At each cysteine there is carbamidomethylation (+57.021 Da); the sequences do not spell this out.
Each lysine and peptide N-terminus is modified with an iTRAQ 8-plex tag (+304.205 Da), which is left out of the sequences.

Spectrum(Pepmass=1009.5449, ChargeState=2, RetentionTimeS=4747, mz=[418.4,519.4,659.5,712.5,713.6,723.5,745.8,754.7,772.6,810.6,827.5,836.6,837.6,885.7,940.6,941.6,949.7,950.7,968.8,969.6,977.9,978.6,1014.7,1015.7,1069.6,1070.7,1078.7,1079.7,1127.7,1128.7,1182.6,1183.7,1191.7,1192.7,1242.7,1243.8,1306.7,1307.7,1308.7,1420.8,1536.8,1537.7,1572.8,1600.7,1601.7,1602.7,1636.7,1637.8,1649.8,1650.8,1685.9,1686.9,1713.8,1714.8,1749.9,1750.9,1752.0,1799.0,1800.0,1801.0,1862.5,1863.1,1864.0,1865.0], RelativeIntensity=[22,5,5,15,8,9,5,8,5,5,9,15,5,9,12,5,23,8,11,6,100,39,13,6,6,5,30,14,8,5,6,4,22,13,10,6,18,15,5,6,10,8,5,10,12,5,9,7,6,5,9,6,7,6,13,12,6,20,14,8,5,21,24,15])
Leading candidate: ITGM[+15.9949]LLEIDNSELLH
Confidence: 0.99
Calculated mass: 2017.0708 Da; Precursor error: +2.2 ppm; Share of listed intensity explained: 48%; Backbone bonds with an ion: 11 of 14; Order not shown by the fragments: G3-M4, S11-L13
Fragment assignments:
- 1078.7: b_7
- 1864.0: b_14 13C
- 949.7: b_6
- 418.4: b_1
- 1191.7: b_8
- 1863.1: b_14
- 1306.7: b_9
- 1307.7: b_9 13C
- 712.5: y_6
- 836.6: b_5
- 1079.7: b_7 13C
- 1749.9: b_13
- 1192.7: b_8 13C
- 940.6: y_8
- 1601.7: y_14 13C
- 1750.9: b_13 13C
- 1600.7: y_14
- 827.5: y_7
- 723.5: b_4
- 950.7: b_6 13C
- 713.6: y_6 13C
- 1069.6: y_9
- 1182.6: y_10
- 1420.8: b_10
- 837.6: b_5 13C
- 1070.7: y_9 13C
- 941.6: y_8 13C
- 519.4: b_2
- 1183.7: y_10 13C

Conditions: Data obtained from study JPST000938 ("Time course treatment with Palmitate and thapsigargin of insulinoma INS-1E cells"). Origin (species): Rattus rattus. Conditions of this sample: material: INS-1E insulinoma cells; strain: INS-1E. Proteins were digested with trypsin. Instrument used: LTQ Orbitrap Velos. Fragmentation used: CID. MS2 resolution: low (0.5 m/z tolerance).